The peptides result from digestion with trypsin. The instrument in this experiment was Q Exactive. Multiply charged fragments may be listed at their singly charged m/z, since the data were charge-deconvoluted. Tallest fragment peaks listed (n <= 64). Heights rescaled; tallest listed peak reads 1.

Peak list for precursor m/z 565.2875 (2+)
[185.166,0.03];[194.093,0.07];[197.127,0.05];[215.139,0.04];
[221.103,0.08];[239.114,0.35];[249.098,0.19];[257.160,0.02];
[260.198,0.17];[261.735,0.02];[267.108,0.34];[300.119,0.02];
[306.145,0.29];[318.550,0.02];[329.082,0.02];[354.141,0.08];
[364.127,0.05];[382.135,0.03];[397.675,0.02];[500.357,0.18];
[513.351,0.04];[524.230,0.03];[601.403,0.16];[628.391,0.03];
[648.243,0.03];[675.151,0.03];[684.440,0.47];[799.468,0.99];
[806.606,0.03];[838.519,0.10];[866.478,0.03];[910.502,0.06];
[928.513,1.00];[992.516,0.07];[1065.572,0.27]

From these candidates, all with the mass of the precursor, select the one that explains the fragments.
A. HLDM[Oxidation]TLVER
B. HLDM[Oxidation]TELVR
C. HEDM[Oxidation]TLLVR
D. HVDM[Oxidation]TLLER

(C)

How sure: confident, 99%
Peak labels:
| m/z | ion |
|---|---|
| 500.357 | y(4) |
| 601.403 | y(5) |
| 992.516 | y(8) |
| 267.108 | b(2) |
| 382.135 | b(3) |
| 257.160 | y(2)-NH3 |
| 684.440 | y(6)-CH4SO |
| 799.468 | y(7)-CH4SO |
| 928.513 | y(8)-CH4SO |
| 249.098 | b(2)-H2O |
| 364.127 | b(3)-H2O |
| 239.114 | a(2) |
| 354.141 | a(3) |